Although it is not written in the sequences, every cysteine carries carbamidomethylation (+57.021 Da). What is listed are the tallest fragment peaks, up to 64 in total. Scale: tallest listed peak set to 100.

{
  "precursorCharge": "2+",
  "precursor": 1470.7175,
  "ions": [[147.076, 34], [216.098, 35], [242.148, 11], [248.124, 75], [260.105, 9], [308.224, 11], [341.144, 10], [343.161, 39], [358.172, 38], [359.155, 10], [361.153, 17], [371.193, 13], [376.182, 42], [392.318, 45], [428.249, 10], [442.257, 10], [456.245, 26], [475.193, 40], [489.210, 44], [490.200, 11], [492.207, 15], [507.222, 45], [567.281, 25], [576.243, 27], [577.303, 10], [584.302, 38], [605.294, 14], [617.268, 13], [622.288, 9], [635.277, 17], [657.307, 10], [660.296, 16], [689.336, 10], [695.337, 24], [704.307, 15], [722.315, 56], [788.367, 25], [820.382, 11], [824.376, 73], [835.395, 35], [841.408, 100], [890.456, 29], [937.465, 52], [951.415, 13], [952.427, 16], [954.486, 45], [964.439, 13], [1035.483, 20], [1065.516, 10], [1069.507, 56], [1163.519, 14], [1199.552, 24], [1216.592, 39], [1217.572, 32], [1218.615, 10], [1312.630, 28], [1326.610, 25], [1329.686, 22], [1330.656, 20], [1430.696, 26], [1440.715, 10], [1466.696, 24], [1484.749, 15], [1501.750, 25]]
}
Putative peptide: LDNLQQEIDFLTALYQAELSQMQTQ 99%
Modifications: none; Elemental formula: C128H202N32O45S; Calculated mass: 2939.4223 Da; Precursor error: -0.6 ppm; Matched intensity: 75%; Bond coverage: 19 of 24; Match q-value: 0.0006; From protein: Keratin, type II cytoskeletal 1 (KRT1, P04264); Position in protein: 305-329; Organism: Homo sapiens; Neutral mass: 2939.420 Da; Specificity: one end was not made by the enzyme; Stretches of unproven order: L1-N3, Q6-E7, L11-T12, Y15-Q16
Interpreted peaks: y1+ 147.076; int. SQ 216.098; int. LQ 242.148; y2+ 248.124; int. QM 260.105; b3+ 343.161; y3-H2O+ 358.172; y3-NH3+ 359.155; int. MQT 361.153; int. QEI 371.193; y3+ 376.182; a4+ 428.249; b4+ 456.245; int. SQMQ 475.193; y4-H2O+ 489.210; y4-NH3+ 490.200; int. YQAE 492.207; y4+ 507.222; b5-NH3+ 567.281; b5+ 584.302; y5-H2O+ 617.268; y5+ 635.277; b6-NH3+ 695.337; y6-H2O+ 704.307; y6+ 722.315; b7-NH3+ 824.376; y7+ 835.395; b7+ 841.408; b8-NH3+ 937.465; b8+ 954.486; y8+ 964.439; y9+ 1035.483; b9+ 1069.507; b10-NH3+ 1199.552; b10+ 1216.592; b11-NH3+ 1312.630; y11+ 1326.610; b12+ 1430.696; b13+ 1501.750

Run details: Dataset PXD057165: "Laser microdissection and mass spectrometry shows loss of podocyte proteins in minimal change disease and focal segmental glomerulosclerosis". Sampled organism(s): Homo sapiens. Observational proteomic study comparing podocyte proteins in laser-microdissected glomeruli from kidney biopsies of adults with minimal change disease and primary focal segmental glomerulosclerosis against membranous nephropathy (proteinuric control) and time-zero kidney transplant biopsies (nonproteinuric control). Each case was processed and analysed separately by label-free LC-MS/MS. Sample details: material: kidney glomeruli (laser-microdissected, FFPE biopsy); clinical group: control (time zero kidney transplant). Cleavage enzyme: trypsin. The spectra were recorded on Q Exactive.